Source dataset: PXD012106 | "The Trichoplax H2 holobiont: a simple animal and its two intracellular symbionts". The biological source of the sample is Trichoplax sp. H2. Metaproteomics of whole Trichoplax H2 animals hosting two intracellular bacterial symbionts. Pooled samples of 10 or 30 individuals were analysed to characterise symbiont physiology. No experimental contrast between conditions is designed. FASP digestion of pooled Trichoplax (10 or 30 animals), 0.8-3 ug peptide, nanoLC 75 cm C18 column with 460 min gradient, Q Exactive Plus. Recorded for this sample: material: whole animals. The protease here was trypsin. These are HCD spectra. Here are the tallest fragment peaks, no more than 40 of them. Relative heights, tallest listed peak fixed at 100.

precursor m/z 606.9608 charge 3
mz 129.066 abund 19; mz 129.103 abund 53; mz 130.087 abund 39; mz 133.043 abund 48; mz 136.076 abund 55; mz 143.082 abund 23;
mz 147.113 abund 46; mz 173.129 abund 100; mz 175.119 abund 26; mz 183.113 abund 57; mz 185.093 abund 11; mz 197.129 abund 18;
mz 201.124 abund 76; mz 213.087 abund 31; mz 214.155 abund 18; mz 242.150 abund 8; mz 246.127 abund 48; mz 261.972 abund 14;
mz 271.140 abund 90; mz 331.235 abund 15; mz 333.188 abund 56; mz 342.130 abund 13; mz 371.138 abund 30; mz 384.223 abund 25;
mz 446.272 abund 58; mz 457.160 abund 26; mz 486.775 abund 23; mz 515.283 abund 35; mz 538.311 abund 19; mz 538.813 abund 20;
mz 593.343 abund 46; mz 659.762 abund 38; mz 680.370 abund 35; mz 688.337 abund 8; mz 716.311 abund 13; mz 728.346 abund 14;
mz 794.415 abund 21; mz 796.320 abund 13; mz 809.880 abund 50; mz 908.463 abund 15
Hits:
- AAQLPDEDANNSFLGTR (99%)
Chemical formula: C76H119N23O29
Theoretical neutral mass: 1817.8544 Da
Explained intensity: 30%
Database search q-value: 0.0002
Protein match: ADP-ribosylation/Crystallin J1 (TRIADDRAFT_61158, B3SA73)
Residues: 117-133
What each peak is: 175.119 y1 +R, 333.188 y3 +GT, 446.272 y4 +L, 593.343 y5 +F, 680.370 y6 +S, 794.415 y7 +N, 908.463 y8 +N, 143.082 b2 +AA, 271.140 b3 +Q, 384.223 b4 +L, 342.130 int(PDE)